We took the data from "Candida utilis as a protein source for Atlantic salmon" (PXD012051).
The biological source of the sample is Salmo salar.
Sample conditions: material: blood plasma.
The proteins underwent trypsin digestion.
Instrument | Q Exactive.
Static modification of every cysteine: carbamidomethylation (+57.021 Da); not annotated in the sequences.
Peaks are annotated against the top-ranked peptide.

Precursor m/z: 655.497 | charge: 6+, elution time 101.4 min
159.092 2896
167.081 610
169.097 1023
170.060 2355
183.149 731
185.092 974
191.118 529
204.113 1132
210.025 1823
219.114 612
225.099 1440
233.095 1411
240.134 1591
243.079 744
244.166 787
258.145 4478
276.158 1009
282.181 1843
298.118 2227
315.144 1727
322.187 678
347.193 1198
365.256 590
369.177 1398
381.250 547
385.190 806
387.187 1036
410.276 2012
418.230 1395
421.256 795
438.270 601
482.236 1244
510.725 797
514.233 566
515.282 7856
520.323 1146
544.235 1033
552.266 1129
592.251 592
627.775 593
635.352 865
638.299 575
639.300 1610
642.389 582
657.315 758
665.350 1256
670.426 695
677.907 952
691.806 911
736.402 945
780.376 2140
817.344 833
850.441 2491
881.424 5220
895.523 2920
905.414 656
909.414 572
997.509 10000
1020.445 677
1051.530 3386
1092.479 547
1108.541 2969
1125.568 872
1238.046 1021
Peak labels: 276.158 [y2], 347.193 [y3], 418.230 [y4], 515.282 [y5], 258.145 [y5²⁺], 895.523 [y9], 642.389 [y12²⁺], 677.907 [y13²⁺], 225.099 [b2], 482.236 [b4], 905.414 [b7], 1020.445 [b8], 510.725 [b8²⁺], 592.251 [b9²⁺], 627.775 [b10²⁺], 691.806 [b12²⁺], 240.134 [internal PAA], 282.181 [internal PLA], 369.177 [internal PAAE], 381.250 [internal PLAV], 410.276 [internal KPLA]
Assignment: SHKEPYYDYAGAFQCLKDGAGDVAFIKPLAVPAAEK picked at isotope +1
Match probability: 0.85
Other possibilities: none found
Formula: C180H268N44O53S
Theoretical neutral mass: 3925.9349 Da
Measured neutral mass: 3926.938 Da (M+1 peak)
Residues the ladder does not order: S1-H2, K3-E4, P5-Y7, G11-A12, F13-V23, F25-K27, P28-V31, E35-K36